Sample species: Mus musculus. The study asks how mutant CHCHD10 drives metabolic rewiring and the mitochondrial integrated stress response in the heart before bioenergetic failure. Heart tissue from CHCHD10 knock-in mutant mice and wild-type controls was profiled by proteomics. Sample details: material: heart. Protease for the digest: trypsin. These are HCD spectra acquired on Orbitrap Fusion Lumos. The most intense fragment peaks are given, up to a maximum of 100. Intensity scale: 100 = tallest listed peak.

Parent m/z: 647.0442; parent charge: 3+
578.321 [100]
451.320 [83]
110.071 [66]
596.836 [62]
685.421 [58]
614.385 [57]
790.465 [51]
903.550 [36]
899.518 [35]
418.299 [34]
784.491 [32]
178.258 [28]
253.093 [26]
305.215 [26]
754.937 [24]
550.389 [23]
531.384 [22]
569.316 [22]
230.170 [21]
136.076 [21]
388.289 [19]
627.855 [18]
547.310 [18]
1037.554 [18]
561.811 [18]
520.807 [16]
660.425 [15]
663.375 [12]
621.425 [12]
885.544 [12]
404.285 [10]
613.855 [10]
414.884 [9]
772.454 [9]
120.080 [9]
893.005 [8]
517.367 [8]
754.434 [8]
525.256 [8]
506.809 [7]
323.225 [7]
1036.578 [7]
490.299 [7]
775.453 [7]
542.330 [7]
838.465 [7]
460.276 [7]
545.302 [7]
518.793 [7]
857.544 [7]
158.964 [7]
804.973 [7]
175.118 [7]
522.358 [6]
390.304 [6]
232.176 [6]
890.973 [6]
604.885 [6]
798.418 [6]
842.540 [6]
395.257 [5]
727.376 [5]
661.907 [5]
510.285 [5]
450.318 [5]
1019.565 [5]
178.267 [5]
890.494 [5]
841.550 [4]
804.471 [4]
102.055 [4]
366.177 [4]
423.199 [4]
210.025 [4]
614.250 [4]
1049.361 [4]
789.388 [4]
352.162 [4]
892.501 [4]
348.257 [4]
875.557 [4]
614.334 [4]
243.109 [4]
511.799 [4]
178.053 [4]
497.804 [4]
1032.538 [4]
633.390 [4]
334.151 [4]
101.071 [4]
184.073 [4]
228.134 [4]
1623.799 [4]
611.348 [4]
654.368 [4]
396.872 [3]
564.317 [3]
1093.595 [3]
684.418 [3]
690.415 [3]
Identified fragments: none made
Best candidate: unknown
Neutral mass: 1938.111 Da